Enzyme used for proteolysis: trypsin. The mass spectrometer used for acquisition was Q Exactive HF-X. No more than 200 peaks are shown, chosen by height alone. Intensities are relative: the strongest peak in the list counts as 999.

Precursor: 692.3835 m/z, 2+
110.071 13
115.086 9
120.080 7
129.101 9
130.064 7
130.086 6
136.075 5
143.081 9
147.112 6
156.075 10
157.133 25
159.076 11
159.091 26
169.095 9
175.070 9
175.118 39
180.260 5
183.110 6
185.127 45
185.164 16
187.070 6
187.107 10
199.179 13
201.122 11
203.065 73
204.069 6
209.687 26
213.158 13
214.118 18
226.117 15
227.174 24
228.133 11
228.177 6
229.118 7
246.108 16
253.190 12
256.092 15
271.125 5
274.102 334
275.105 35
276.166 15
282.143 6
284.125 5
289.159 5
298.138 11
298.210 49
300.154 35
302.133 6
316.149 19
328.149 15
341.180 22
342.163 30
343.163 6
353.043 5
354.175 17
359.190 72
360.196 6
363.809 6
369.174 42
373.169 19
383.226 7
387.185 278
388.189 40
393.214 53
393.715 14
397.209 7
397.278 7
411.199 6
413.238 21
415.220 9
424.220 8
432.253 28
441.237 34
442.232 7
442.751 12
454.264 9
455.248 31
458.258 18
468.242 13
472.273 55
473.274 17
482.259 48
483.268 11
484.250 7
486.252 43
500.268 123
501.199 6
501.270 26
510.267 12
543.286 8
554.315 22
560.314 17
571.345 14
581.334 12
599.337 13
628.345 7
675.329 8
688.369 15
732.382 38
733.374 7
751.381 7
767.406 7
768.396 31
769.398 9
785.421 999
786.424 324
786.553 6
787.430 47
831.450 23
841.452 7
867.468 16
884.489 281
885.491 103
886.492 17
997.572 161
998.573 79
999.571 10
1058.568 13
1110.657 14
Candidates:
1) SDALLVPQQGVTR (very strong)
Mods: none
Matched intensity: 84%
Neutral mass: 1382.752 Da
Fragment matches:
y1	175.118
y2	276.166
y4	432.253
y5	560.314
y6	688.369
y7	785.421
y7 2+	393.214
y8	884.489
y8 2+	442.751
y9	997.572
y10	1110.657
b2	203.065
b3	274.102
b4	387.185
b5	500.268
b6	599.337
y5-NH3	543.286
y7-H2O	767.406
y7-NH3	768.396
y8-NH3	867.468
b3-H2O	256.092
b4-H2O	369.174
b5-H2O	482.259
a2	175.070
a3	246.108
a4	359.190
a5	472.273
a6	571.345
internal AL-CO	157.133
internal DA-CO	159.076
internal VT-H2O	183.110
internal AL	185.127
internal LV-CO	185.164
internal DA	187.070
internal LL-CO	199.179
internal VT	201.122
internal LV	213.158
internal PQ	226.117
internal LL	227.174
internal ALL	298.210
internal DAL	300.154
internal PQQ	354.175
internal ALLV	397.278
internal PQQG	411.199
internal DALL	413.238
internal PQQGV	510.267
b2 13C	204.069
internal LL 13C	228.177
b3 13C	275.105
a4 13C	360.196
b4 13C	388.189
y7 2+ 13C	393.715
a5 13C	473.274
b5 13C	501.270
y7-NH3 13C	769.398
y7 13C	786.424
y7 13C2	787.430
y8 13C	885.491
y8 13C2	886.492
y9 13C	998.573
y9 13C2	999.571